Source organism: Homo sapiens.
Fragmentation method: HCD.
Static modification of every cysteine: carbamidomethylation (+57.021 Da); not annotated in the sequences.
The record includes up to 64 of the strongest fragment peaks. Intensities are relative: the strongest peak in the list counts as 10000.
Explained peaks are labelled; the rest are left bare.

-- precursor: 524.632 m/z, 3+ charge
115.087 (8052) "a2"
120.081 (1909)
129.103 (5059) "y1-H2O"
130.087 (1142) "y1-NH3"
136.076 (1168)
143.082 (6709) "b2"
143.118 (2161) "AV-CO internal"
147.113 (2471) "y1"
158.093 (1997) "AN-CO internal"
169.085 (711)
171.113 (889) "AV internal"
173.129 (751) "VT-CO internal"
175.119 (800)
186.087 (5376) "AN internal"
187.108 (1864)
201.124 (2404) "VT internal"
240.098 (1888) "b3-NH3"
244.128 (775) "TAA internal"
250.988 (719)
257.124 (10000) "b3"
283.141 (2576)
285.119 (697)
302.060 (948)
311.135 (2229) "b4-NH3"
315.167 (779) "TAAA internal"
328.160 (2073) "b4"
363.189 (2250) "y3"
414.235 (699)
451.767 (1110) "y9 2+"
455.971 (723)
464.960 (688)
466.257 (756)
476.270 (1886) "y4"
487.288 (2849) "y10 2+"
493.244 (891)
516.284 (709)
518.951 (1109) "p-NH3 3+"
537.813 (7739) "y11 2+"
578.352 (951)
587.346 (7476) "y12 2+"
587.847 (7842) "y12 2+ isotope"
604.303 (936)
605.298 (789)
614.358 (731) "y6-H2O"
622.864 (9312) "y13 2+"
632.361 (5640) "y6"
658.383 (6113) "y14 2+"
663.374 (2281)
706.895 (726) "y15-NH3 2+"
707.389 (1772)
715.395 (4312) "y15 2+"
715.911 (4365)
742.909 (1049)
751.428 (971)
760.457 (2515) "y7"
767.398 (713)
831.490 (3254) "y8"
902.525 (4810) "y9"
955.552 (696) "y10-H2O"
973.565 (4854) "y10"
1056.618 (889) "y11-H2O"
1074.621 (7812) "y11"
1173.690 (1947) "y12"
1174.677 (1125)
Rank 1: AANAAVTAAAKGVLSEK
Estimated probability: 0.99
Runners-up: none
Mods: none
Molecular formula: C67H118N20O23
Calculated mass: 1570.8679 Da
Matched intensity: 82%
Precursor neutral mass: 1570.874 Da
Order not fixed by the main ion series: G12-V13, S15-E16